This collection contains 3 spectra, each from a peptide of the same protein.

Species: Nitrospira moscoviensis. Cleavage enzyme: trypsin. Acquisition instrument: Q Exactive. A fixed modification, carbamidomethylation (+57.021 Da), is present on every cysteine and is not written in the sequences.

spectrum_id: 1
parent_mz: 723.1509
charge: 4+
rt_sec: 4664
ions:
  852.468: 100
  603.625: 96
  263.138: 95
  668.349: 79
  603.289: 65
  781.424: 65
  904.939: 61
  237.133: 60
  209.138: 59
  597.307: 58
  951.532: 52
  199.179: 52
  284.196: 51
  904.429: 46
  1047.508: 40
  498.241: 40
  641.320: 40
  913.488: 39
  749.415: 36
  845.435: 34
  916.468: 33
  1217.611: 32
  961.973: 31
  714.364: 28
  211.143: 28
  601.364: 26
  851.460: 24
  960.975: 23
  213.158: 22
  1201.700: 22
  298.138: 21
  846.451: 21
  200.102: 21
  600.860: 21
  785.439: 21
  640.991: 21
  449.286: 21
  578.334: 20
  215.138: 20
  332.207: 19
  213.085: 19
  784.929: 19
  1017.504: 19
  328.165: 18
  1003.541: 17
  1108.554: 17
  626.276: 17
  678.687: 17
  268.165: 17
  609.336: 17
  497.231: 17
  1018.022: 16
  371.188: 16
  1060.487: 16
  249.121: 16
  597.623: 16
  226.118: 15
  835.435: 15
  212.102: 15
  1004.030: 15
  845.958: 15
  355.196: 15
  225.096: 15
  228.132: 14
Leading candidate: HVLVEKPVAVQPAEAQELVALAVAHDR
ID confidence: almost certain, 99%
Explained peaks: a2 = 209.138; b2 = 237.133; internal-PVA = 268.165; internal-LVA = 284.196; internal-PAE = 298.138; b3-H2O = 332.207; internal-EKP = 355.196; internal-QEL = 371.188; b4 = 449.286; internal-PAEAQ = 497.231; y4 = 498.241; b5 = 578.334; y5 = 597.307; b11 2+ = 600.860; b11 2+ isotope = 601.364; b17 3+ = 609.336; internal-PAEAQE = 626.276; y6 = 668.349; b14 2+ = 749.415; y7 = 781.424; b15 2+ = 784.929; y8-NH3 = 835.435; y16 2+ = 845.435; y8 = 852.468; b17 2+ = 913.488; y9 = 951.532

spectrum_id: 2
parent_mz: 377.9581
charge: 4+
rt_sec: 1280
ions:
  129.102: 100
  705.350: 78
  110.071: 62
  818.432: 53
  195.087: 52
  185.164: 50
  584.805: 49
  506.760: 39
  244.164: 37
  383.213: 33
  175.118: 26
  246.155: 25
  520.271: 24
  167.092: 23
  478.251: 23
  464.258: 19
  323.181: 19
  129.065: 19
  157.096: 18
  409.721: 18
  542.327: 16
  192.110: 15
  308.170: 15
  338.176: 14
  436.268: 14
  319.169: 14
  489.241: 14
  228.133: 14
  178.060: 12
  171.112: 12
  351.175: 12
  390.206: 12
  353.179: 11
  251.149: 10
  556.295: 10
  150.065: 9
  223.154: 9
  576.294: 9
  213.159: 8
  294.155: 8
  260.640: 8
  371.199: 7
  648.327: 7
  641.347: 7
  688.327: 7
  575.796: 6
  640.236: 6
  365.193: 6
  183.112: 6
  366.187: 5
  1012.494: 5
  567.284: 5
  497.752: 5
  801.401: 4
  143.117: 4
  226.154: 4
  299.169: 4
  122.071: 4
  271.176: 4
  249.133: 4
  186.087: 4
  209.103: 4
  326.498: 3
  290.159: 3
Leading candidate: AGVIGVGHLGQHHAR
ID confidence: almost certain, 99%
Explained peaks: imm. H = 110.071; b2 = 129.065; internal-GV-CO = 129.102; internal-IG-CO = 143.117; internal-GV = 157.096; internal-GH-CO = 167.092; internal-IG = 171.112; y1 = 175.118; internal-VI-CO = 185.164; internal-GQ = 186.087; y3 2+ = 192.110; internal-GH = 195.087; internal-HA = 209.103; internal-VI = 213.159; internal-HL-CO = 223.154; b3 = 228.133; y2 = 246.155; internal-HL = 251.149; y4 2+ = 260.640; internal-VGH = 294.155; internal-LGQ = 299.169; internal-GHL = 308.170; y8 3+ = 319.169; y9 3+ = 338.176; internal-GVGH = 351.175; y6 2+ = 353.179; internal-GHLG = 365.193; y3-NH3 = 366.187; y10 3+ = 371.199; y3 = 383.213; y11 3+ = 390.206; y7 2+ = 409.721; y8 2+ = 478.251; y9 2+ = 506.760; y4 = 520.271; y10 2+ = 556.295; y11-NH3 2+ = 576.294; y11 2+ = 584.805; y12 2+ = 641.347; y5 = 648.327; y6-NH3 = 688.327; y6 = 705.350; y7-NH3 = 801.401; y7 = 818.432

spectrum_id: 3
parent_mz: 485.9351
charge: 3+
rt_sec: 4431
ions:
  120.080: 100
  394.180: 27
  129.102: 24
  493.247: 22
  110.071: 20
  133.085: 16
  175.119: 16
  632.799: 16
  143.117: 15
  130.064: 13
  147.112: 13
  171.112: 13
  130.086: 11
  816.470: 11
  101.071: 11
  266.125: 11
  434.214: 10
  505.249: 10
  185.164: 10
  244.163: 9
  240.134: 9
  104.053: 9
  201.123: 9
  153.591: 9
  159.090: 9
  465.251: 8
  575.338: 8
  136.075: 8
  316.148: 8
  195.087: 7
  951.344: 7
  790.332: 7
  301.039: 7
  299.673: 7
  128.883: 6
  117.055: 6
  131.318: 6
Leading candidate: HGAQVFAGLSDLLK
ID confidence: almost certain, 99%
Explained peaks: imm. Q = 101.071; imm. H = 110.071; imm. F = 120.080; y1-H2O = 129.102; y1-NH3 = 130.086; internal-GL-CO = 143.117; y1 = 147.112; internal-GL = 171.112; b2 = 195.087; internal-LS = 201.123; b3 = 266.125; internal-LSD = 316.148; b4 = 394.180; b5 = 493.247; y5 = 575.338; y8 = 816.470

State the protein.
Putative Oxidoreductase, Gfo/Idh/MocA family (NITMOv2_3534, A0A0K2GG66).

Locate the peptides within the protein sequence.
AGVIGVGHLGQHHAR (6-20), HGAQVFAGLSDLLK (48-61), HVLVEKPVAVQPAEAQELVALAVAHDR (88-114).

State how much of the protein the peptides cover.
Of the 317 residues in the protein, the peptides cover 56, or 18%.